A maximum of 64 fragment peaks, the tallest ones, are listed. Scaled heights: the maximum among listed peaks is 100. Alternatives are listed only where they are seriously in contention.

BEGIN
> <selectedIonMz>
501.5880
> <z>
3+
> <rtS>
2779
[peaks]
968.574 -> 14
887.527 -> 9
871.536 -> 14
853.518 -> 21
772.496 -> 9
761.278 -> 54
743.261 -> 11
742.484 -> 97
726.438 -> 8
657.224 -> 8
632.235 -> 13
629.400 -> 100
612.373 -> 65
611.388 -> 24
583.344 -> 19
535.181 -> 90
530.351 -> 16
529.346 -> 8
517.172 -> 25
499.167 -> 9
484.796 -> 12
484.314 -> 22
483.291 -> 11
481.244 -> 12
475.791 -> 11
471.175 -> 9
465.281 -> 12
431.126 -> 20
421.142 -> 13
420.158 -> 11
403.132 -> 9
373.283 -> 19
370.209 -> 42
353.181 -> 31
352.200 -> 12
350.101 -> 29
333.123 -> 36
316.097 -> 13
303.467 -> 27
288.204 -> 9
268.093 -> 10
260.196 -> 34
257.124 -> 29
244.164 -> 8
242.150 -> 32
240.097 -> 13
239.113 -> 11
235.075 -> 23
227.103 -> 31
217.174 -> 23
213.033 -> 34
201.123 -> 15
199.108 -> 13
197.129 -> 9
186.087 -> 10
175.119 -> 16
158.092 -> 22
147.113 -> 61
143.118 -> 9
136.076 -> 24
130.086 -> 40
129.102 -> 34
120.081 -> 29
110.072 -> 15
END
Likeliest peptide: NAM(+15.99)SDPEIQQILK, probability 99%
Bonds covered: 10 of 12; Protein match: Stress-induced-phosphoprotein 1 (Stip1, Q9VPN5); Protein's organism: Drosophila melanogaster; Measured neutral mass: 1501.742 Da; Residues the ladder does not order: N1-A2
Peak identities:
y1-H2O: 129.102
y1-NH3: 130.086
y1: 147.113
a2: 158.092
b2: 186.087
internal PE-CO: 199.108
internal PE: 227.103
internal M(+15.99)S: 235.075
internal IQ: 242.150
internal QQ: 257.124
y2: 260.196
b3-NH3: 316.097
b3: 333.123
internal M(+15.99)SD: 350.101
internal IQQ: 370.209
y3: 373.283
b4-NH3: 403.132
b4: 420.158
internal AM(+15.99)SD: 421.142
y8-H2O++: 475.791
internal IQQI: 483.291
y4-NH3: 484.314
y8++: 484.796
b5-H2O: 517.172
b5: 535.181
y5-NH3: 612.373
y5: 629.400
b6: 632.235
y6: 742.484
b7-H2O: 743.261
b7: 761.278
y7-H2O: 853.518
y7: 871.536
y8: 968.574

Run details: Derived from Drosophila melanogaster. Recorded for this sample: material: cultured cells; medium: Schneider's Drosophila medium; time: 48 h. Enzyme: trypsin. Acquisition: HCD on Q Exactive HF.